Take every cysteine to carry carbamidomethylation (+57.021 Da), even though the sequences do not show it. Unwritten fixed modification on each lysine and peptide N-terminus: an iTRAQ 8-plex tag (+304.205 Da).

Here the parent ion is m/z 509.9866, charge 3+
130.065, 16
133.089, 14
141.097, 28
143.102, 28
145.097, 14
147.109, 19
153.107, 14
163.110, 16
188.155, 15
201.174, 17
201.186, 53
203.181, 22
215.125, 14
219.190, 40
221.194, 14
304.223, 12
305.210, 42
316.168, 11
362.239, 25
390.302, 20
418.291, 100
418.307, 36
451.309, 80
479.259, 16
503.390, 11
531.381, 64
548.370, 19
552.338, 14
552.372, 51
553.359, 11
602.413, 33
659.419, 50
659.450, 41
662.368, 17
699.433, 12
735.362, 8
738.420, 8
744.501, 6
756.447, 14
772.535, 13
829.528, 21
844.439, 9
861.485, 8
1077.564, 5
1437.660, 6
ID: ILAGLGFTK (0.99)
Modifications: only the fixed ones | Elemental formula: C58[13C]14H122N16[15N]2O17 | Explained intensity: 37% | Precursor neutral mass: 1526.938 Da
Interpreted peaks: 305.210 -> whole tag, 390.302 -> a1, 418.291 -> b1, 503.390 -> a2, 531.381 -> b2, 552.372 -> y2, 602.413 -> b3, 659.450 -> b4, 699.433 -> y3, 756.447 -> y4, 772.535 -> b5

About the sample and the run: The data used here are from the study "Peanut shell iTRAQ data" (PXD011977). Sample species: Arachis hypogaea. Recorded for this sample: run type: fraction series; material: shell; extract: high-pH reversed-phase peptide fraction; itraq channels: mixed treatment conditions. Digested with trypsin. Analysis was carried out on TripleTOF 5600.